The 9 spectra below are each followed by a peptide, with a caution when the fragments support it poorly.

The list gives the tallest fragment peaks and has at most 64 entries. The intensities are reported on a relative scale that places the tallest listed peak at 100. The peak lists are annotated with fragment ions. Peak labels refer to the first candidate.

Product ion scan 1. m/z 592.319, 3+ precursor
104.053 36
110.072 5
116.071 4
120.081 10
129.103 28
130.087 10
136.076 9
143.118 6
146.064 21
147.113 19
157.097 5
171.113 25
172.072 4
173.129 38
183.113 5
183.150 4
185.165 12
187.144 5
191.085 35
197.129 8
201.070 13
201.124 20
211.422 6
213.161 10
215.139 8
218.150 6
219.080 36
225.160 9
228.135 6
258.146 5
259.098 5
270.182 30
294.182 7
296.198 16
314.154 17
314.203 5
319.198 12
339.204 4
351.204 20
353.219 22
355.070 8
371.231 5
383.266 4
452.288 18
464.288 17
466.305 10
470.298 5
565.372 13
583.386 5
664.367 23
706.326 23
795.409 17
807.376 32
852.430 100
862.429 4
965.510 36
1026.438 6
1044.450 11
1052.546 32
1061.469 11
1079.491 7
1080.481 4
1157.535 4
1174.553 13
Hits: unassigned
Measured neutral mass: 1773.935 Da

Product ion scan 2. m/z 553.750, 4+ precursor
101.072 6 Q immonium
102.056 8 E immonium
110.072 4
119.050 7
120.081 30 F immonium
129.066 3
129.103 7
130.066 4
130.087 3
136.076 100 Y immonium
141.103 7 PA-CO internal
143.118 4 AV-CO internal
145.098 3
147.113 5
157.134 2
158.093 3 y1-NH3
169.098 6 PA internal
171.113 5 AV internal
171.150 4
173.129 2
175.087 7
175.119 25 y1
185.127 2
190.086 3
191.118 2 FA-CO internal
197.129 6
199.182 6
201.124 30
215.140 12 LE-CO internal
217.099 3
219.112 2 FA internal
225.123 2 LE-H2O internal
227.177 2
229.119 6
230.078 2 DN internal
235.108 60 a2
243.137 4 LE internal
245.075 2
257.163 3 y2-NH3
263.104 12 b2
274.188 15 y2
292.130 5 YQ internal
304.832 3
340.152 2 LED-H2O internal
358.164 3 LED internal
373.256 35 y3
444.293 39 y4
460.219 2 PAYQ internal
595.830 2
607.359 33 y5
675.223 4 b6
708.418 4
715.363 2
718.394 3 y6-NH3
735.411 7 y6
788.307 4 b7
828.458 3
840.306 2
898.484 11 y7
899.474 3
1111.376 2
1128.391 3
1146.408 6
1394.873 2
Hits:
  DFATSELEDNPAYQYAVVR with an aluminium ion in place of three protons (+23.958 Da); the site is not settled (fairly confident, 90%)
Organism: Bacillus subtilis | Measured neutral mass: 2210.971 Da

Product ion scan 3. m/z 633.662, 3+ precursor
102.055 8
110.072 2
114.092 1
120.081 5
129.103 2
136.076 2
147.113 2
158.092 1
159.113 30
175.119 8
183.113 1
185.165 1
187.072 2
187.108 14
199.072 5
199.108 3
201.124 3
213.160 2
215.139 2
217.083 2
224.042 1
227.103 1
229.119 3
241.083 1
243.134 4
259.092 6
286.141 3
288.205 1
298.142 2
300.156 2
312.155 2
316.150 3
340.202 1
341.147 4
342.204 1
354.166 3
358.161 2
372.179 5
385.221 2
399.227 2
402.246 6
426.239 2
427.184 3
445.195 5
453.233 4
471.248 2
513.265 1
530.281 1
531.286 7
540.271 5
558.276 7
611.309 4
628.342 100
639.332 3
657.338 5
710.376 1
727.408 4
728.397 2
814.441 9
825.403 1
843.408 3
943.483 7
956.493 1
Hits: unknown
Measured neutral mass: 1897.964 Da

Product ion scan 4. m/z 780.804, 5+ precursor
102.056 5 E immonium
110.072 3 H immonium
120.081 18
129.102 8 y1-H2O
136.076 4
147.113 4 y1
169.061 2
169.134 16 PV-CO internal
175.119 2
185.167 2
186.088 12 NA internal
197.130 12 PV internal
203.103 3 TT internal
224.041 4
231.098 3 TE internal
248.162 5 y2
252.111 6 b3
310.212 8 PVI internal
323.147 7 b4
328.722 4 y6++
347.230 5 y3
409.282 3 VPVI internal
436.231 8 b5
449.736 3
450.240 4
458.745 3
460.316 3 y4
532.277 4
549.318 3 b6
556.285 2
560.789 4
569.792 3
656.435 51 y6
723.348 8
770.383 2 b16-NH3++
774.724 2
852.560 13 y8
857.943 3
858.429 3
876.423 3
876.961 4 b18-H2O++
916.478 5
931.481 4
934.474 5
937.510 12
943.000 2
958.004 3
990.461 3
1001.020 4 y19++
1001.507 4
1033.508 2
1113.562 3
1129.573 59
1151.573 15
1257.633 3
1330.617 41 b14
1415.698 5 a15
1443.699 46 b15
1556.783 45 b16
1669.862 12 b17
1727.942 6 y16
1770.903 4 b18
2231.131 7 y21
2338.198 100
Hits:
  GGHAIITADHGNADILITESGEPH[+15.9949]TAHTTNPVPVIVTK (doubtful, 15%)
  GGHAIITADHGNADILITESGEPHTAH[+15.9949]TTNPVPVIVTK (doubtful, 15%)
  GGHAIITADHGNADILITESGEP[+15.9949]HTAHTTNPVPVIVTK (doubtful, 10%)
The fragments leave the site open.
Measured neutral mass: 3898.984 Da

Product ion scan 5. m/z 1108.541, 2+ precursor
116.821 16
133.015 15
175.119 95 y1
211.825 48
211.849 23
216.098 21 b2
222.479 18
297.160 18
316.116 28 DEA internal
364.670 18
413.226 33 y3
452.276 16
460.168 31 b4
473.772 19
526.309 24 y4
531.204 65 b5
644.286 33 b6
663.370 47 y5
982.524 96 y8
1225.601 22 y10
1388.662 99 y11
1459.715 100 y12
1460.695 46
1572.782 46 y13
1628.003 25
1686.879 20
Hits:
  NTDEALLAYQN[+0.9840]GYVHLHTR (confident, 98%)
Molecular formula: C97H146N28O32 | Organism: Bacillus subtilis | Measured neutral mass: 2215.067 Da

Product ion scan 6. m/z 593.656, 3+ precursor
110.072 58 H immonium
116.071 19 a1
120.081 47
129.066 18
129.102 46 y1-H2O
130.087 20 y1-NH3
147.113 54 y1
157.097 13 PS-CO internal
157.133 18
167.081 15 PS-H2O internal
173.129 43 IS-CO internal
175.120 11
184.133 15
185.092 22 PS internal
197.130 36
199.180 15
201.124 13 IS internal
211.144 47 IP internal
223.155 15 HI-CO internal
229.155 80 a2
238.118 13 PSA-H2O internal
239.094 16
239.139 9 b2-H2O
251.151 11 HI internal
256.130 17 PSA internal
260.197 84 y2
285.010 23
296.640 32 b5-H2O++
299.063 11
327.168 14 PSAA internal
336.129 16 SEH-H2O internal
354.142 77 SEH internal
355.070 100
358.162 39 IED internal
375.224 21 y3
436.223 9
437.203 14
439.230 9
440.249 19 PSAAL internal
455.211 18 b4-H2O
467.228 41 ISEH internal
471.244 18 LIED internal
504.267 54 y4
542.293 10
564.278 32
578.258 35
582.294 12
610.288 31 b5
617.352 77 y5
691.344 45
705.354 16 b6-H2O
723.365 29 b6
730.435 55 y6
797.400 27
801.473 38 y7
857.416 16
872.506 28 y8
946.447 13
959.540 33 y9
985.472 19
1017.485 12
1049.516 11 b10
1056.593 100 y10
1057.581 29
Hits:
  E[+14.0157]ISEHIPSAALIEDIK (leaning, 75%)
  EISE[+14.0157]HIPSAALIEDIK (doubtful, 10%)
The fragments leave the site open.
Organism: Bacillus subtilis | Measured neutral mass: 1777.946 Da

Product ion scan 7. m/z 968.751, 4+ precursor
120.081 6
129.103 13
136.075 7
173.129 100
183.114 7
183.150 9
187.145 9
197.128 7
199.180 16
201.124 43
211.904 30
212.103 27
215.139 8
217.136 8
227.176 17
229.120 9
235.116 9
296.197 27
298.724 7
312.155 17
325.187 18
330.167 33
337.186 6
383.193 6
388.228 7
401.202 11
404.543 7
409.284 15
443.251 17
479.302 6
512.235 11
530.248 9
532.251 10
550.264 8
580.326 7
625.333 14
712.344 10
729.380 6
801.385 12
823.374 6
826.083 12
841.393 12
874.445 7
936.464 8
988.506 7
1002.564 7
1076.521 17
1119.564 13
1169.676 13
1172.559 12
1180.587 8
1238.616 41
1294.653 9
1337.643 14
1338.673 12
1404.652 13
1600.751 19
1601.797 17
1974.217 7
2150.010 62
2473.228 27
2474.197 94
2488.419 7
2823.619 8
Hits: not identified
Measured neutral mass: 3870.975 Da

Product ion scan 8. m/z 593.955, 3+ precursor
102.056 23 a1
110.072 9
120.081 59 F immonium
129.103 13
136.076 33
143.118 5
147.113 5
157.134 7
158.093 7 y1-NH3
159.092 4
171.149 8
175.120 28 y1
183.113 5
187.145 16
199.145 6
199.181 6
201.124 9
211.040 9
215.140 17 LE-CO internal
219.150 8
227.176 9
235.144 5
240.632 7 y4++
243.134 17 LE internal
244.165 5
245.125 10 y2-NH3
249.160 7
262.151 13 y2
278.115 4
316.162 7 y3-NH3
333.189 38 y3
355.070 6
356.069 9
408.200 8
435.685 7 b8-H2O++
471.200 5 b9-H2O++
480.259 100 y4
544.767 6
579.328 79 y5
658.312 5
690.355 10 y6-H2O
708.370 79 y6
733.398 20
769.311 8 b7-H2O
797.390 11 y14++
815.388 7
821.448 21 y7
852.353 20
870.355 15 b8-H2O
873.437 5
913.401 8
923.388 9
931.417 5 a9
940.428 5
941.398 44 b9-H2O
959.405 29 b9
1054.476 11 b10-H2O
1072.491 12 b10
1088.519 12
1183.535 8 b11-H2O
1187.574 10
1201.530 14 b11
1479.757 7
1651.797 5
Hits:
  EGN[+0.9840]ERAETALEVFASR (fairly confident, 90%)
Molecular formula: C74H118N22O29 | Organism: Bacillus subtilis | Measured neutral mass: 1778.843 Da

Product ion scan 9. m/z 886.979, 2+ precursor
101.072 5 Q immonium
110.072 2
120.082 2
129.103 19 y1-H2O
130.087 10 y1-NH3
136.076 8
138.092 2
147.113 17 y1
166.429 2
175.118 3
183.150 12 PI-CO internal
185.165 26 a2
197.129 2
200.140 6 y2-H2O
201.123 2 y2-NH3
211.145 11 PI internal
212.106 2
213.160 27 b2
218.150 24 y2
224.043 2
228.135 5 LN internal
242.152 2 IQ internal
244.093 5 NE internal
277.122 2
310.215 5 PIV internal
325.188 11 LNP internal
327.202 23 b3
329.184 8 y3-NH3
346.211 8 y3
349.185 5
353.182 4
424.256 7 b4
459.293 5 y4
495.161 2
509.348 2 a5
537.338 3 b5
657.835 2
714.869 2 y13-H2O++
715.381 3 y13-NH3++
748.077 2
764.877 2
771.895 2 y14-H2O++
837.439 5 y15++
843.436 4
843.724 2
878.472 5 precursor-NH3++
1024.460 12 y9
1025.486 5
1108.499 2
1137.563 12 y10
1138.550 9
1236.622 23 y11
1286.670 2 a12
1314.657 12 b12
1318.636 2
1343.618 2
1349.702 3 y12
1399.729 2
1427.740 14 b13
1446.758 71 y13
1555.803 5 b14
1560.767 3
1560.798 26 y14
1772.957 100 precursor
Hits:
  VLNPIVIGNENEIQAK and a sodium ion in place of a proton (+21.982 Da), position not fixed by the fragments (fairly confident, 90%)
Organism: Bacillus subtilis | Measured neutral mass: 1771.943 Da

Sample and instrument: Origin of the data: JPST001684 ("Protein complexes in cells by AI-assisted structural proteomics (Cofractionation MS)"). Sample species: Bacillus subtilis subsp. subtilis str. 168. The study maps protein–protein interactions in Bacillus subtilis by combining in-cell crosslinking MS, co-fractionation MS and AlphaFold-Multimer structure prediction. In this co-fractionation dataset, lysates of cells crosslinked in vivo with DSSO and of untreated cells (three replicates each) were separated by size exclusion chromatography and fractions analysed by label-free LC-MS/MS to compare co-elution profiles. Proteins were cut into peptides with trypsin. Spectrometer: Q Exactive.